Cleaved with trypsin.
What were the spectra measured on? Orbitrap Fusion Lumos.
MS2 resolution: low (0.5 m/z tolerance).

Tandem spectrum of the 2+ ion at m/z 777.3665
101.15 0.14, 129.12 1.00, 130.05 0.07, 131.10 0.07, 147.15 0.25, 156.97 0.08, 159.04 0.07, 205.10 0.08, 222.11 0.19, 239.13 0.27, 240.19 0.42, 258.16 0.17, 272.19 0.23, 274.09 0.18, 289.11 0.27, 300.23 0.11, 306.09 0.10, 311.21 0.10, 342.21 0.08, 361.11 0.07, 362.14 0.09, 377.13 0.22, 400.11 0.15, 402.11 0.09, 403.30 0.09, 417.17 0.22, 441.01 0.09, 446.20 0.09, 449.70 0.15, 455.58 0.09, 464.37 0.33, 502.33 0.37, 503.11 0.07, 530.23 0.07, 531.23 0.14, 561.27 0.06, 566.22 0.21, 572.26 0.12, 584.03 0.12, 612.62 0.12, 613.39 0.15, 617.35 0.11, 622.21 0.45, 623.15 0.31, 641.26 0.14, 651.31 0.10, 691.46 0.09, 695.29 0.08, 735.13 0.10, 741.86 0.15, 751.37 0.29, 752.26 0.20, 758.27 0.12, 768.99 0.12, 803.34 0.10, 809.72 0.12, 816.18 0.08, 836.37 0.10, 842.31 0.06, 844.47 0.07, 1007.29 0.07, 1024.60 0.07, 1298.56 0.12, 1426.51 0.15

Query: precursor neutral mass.
The expression (m/z − 1.00728) × 2 evaluates to 1552.718 Da.

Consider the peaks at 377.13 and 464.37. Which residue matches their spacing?
That is a gap of 87.24, so it matches serine (S) (residue mass 87.03).

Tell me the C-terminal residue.
The residue is lysine (K).

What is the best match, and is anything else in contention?
KQC(cam)ISWEGTSTEK 99%

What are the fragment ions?
101.15 → a1
129.12 → y1-18
147.15 → y1
159.04 → W immonium
239.13 → b2-18
240.19 → b2-17
258.16 → y2-18
377.13 → y3
400.11 → b3-17
417.17 → b3
446.20 → y4-18
464.37 → y4
502.33 → a4
530.23 → b4
617.35 → b5
622.21 → y6
751.37 → y7
803.34 → b6
1007.29 → y9-17
1024.60 → y9

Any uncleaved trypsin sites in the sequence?
The enzyme failed to cut after K1, giving a count of 1.

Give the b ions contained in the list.
b3, b4, b5 and b6.

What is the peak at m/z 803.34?
m/z 803.34 = b6; the first 6 residues (KQCISW), charge 1+.